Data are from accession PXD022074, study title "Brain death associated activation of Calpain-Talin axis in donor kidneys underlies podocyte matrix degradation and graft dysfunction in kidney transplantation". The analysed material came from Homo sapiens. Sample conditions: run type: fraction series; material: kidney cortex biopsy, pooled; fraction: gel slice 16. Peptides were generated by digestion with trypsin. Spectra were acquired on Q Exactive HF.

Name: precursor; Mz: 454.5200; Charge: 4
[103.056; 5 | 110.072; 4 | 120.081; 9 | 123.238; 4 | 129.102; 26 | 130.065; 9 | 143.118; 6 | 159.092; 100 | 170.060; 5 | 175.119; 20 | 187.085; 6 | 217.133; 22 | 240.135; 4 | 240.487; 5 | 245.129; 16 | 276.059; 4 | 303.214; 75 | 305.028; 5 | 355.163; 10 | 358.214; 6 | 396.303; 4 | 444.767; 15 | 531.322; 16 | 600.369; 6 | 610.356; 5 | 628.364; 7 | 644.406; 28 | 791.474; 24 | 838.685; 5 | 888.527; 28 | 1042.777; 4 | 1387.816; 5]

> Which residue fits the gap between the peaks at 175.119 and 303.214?
The observed gap, 128.095, agrees with the residue mass of lysine (K), 128.095.

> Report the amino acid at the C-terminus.
R, arginine.

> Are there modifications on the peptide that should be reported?
No.

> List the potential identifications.
1) IGIKESLWPFLIDKR | 99%

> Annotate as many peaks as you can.
175.119: y1; 303.214: y2; 531.322: y4; 644.406: y5; 791.474: y6; 888.527: y7; 444.767: y7++; 628.364: b6; 610.356: b6-H2O; 143.118: a2; 600.369: a6; 217.133: int(PF-CO); 245.129: int(PF); 358.214: int(PFL); 120.081: F immonium; 159.092: W immonium

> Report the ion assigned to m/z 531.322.
That's y4 at m/z 531.322, in other words the last 4 residues (IDKR), charge 1+.

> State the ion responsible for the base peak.
The signal at m/z 159.092 corresponds to W immonium, namely the immonium ion of tryptophan.